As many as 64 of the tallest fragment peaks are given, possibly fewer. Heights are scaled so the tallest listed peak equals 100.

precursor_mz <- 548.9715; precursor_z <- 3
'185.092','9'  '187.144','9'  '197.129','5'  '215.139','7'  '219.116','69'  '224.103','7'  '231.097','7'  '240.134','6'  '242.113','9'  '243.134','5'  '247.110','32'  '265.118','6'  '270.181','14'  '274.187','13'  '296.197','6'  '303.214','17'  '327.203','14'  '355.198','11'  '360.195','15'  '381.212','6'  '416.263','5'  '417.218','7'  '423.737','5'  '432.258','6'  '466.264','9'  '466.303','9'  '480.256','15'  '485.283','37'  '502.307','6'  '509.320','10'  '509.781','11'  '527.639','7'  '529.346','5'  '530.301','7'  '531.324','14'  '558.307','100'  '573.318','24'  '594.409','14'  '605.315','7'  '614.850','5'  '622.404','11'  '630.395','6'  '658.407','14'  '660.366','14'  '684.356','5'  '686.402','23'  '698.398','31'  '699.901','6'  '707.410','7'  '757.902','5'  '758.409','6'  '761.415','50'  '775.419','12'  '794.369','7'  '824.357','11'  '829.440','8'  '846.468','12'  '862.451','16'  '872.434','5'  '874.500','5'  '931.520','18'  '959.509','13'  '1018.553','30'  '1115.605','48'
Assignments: [(558.307, "y10^2+"), (219.116, "a2"), (761.415, "y6"), (1115.605, "y10"), (247.110, "b2"), (1018.553, "y9"), (931.520, "y8"), (303.214, "y2"), (360.195, "b3"), (660.366, "y5"), (270.181, "internal VIG"), (531.324, "y4"), (509.781, "y9^2+"), (355.198, "internal GIPS"), (242.113, "internal PSG"), (187.144, "internal IT-CO"), (185.092, "internal PS"), (466.303, "b5-CH4SO"), (466.264, "y8^2+"), (215.139, "internal IT"), (527.639, "prec-CH4SO^3+"), (530.301, "b5"), (224.103, "internal PSG-H2O"), (417.218, "b4"), (707.410, "b8-CH4SO"), (231.097, "internal TE"), (381.212, "y6^2+"), (432.258, "y3"), (296.197, "b3-CH4SO"), (502.307, "a5"), (699.901, "y13^2+"), (614.850, "y11^2+"), (874.500, "y7"), (197.129, "internal IT-H2O")]
Candidates, best first:
1. M(ox)VIGIPSGITEVEKR (99%)
Modifications: oxidation on M1; Chemical formula: C71H125N19O23S; Calculated mass: 1643.8916 Da; Precursor error: +0.6 ppm; Bonds covered: 12 of 14; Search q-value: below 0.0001; Taxon: Chlorobaculum tepidum; Measured neutral mass: 1643.893 Da; Order taken from the database: M1-V2, K14-R15

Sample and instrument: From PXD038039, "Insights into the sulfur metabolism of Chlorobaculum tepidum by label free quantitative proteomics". In terms of species, the sample is from Chlorobaculum tepidum TLS. Sample details: material: whole cell lysate; time: 40 hours post incubation. Digestion of the proteins employed trypsin. Fragmented by HCD.